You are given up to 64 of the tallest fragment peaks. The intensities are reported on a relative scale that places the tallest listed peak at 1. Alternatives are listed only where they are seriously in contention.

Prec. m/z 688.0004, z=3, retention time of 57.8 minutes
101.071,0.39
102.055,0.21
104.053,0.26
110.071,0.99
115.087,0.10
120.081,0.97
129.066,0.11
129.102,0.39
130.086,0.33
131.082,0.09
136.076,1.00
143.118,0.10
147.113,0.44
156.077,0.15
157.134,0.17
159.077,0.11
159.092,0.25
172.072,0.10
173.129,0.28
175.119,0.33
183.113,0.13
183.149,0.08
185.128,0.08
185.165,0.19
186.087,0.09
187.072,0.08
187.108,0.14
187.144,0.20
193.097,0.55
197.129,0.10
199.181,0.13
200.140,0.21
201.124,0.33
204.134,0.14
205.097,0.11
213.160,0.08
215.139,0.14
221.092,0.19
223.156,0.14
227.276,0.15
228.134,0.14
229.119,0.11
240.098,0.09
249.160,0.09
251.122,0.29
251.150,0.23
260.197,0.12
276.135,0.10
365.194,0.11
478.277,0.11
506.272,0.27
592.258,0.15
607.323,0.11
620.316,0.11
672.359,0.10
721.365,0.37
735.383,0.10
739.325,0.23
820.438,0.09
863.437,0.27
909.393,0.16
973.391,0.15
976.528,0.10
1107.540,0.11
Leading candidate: LHNIEQQLLSM[+15.9949]FGDTDGK
Confidence: very strong, 99%
Could also be: none close
Modifications: oxidation on M11
Calculated monoisotopic mass: 2060.9837 Da
Intensity explained: 44%
Cleavages seen: 12 of 17
Observed mass: 2060.979 Da
Residues the ladder does not order: L1-H2, S10-M11, G13-D16
Fragment matches:
101.071: immonium Q
102.055: immonium E
104.053: immonium M
110.071: immonium H
120.081: immonium F
129.102: y1-H2O
130.086: y1-NH3
147.113: y1
187.108: y2-NH3
204.134: y2
223.156: a2
251.150: b2
365.194: b3
478.277: b4
592.258: y6
607.323: b5
735.383: b6
739.325: y7
863.437: b7
909.393: y9-CH4SO
973.391: y9
976.528: b8

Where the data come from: Proteolysis was carried out with trypsin. Fragmented by HCD.